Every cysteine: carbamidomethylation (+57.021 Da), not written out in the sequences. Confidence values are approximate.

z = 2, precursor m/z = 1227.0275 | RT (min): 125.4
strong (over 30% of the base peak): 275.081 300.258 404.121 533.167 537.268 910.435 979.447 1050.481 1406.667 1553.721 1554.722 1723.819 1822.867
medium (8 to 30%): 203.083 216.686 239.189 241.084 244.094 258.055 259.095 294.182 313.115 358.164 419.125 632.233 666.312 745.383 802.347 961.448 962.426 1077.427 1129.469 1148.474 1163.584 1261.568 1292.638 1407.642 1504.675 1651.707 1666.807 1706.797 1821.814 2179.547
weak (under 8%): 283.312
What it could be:
1) NCEEVGLFNELAS(ph)PFENEFK | secure, 99%
Calculated mass: 2452.0294 Da; Intensity explained: 79%; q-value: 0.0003; Source protein: Cyclic AMP-dependent transcription factor ATF-2 (ATF2, P15336); Protein's organism: Homo sapiens
Peak identities: [(910.435, "y7"), (533.167, "b4"), (275.081, "b2"), (1050.481, "y9-H3PO4"), (1723.819, "y15-H3PO4"), (1406.667, "y12-H3PO4"), (404.121, "b3"), (1554.722, "y13-H3PO4 M+1"), (537.268, "y4"), (1553.721, "y13-H3PO4"), (979.447, "y8-H3PO4"), (1821.814, "y15"), (1148.474, "y9"), (666.312, "y5"), (1163.584, "y10-H3PO4"), (632.233, "b5"), (419.125, "int(CEE)"), (1077.427, "y8"), (1261.568, "y10"), (258.055, "b2-NH3"), (244.094, "int(NE)"), (1666.807, "y14-H3PO4"), (294.182, "y2"), (1651.707, "y13"), (358.164, "int(EEV)"), (802.347, "b7"), (241.084, "int(EE-H2O)"), (259.095, "int(EE)")]

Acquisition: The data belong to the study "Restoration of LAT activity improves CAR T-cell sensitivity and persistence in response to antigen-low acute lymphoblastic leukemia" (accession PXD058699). The biological source of the sample is Homo sapiens. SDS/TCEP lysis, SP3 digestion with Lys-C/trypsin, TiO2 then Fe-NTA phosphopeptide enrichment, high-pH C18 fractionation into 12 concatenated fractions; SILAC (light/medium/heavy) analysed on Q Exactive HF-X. Enzyme: trypsin. Acquired on Q Exactive HF-X with HCD.